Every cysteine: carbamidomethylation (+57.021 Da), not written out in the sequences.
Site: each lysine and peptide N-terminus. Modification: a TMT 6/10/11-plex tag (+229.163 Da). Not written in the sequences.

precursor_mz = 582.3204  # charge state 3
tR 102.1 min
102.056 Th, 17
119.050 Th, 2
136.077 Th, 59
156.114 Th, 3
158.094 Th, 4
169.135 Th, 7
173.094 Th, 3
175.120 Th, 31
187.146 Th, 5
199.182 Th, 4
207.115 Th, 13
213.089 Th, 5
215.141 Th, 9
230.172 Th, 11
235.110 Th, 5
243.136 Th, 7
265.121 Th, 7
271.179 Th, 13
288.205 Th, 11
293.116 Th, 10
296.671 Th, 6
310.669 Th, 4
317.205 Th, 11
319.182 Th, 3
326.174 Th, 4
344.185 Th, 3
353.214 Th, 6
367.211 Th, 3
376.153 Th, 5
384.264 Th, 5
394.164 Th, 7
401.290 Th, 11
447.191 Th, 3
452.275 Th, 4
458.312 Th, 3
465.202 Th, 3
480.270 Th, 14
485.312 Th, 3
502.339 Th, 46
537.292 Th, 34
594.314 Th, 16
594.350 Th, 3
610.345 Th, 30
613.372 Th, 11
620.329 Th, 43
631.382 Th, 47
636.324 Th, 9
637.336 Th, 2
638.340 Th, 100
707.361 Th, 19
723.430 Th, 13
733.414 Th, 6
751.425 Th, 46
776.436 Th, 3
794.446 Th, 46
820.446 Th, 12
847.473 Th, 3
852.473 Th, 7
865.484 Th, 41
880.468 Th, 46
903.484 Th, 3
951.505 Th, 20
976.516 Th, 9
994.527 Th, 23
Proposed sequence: SYGTLEAYETLIR
Posterior probability: 99%
Molecular formula: C76[13C]4H126N17[15N]O25
Calculated mass: 1743.9246 Da
Mass error: +8.5 ppm
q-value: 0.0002
Protein match: MotA/TolQ/ExbB proton channel (Dhaf_4199, B8FTW4)
Species: Desulfitobacterium hafniense
Neutral mass: 1743.939 Da
Peak assignments:
ion	m/z
immonium E	102.06
immonium Y	136.08
y1-NH3+	158.09
y1+	175.12
internal-TL-CO	187.15
internal-AY-CO	207.12
internal-TL	215.14
whole tag	230.17
internal-AY	235.11
internal-LE	243.14
internal-YE-CO	265.12
y2-NH3+	271.18
y2+	288.21
internal-YE	293.12
b1+	317.21
internal-TLE-H2O	326.17
internal-TLE	344.19
internal-YET-H2O	376.15
y3-NH3+	384.26
internal-YET	394.16
y3+	401.29
a2+	452.28
internal-AYET	465.20
b2+	480.27
y4-NH3+	485.31
y4+	502.34
b3+	537.29
a4+	610.35
y5-H2O+	613.37
b4-H2O+	620.33
y5+	631.38
b4+	638.34
a5+	723.43
b5-H2O+	733.41
b5+	751.43
y6-H2O+	776.44
y6+	794.45
y7-H2O+	847.47
a6+	852.47
y7+	865.48
b6+	880.47
b7+	951.51
y8-H2O+	976.52
y8+	994.53

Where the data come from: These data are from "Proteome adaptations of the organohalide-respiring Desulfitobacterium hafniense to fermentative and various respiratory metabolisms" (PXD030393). Sample: Desulfitobacterium hafniense DCB-2. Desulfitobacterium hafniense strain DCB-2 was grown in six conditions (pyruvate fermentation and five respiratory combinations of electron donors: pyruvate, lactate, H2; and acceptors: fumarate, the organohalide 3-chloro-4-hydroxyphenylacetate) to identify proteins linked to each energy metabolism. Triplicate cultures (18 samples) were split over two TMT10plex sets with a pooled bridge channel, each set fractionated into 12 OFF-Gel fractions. Conditions of this sample: strain: DCB-2; material: cells; extract: OFF-Gel peptide fraction; fraction: 02. Protease for the digest: trypsin. The instrument in this experiment was Orbitrap Fusion Lumos; ions were fragmented by HCD.